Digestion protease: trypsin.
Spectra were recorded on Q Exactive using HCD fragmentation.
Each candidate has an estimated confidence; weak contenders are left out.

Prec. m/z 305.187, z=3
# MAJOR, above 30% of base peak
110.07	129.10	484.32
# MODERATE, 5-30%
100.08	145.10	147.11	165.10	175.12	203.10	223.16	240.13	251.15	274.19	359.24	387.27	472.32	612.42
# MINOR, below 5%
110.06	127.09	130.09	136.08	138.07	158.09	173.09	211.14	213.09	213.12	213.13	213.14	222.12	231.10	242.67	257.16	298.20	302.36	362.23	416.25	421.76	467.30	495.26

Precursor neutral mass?
912.539 Da, which is the difference m/z − 1.00728 multiplied by 3.

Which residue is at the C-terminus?
That is arginine (R).

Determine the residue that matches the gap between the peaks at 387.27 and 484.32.
Measured gap 97.05 versus residue mass 97.05: a match to proline (P).

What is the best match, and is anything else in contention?
ATEKPLVR
Confidence: 99%

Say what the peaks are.
145.10 [a2]; 158.09 [y1-NH3]; 173.09 [b2]; 175.12 [y1]; 203.10 [internal TE-CO]; 211.14 [internal PL]; 213.09 [internal TE-H2O]; 231.10 [internal TE]; 242.67 [y4²⁺]; 257.16 [y2-NH3]; 274.19 [y2]; 298.20 [y5-NH3²⁺]; 362.23 [y6-H2O²⁺]; 387.27 [y3]; 421.76 [y7²⁺]; 467.30 [y4-NH3]; 484.32 [y4]; 612.42 [y5]

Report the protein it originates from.
Methionine import ATP-binding protein MetN (metN, Q5ZUG5), residues 256 to 263.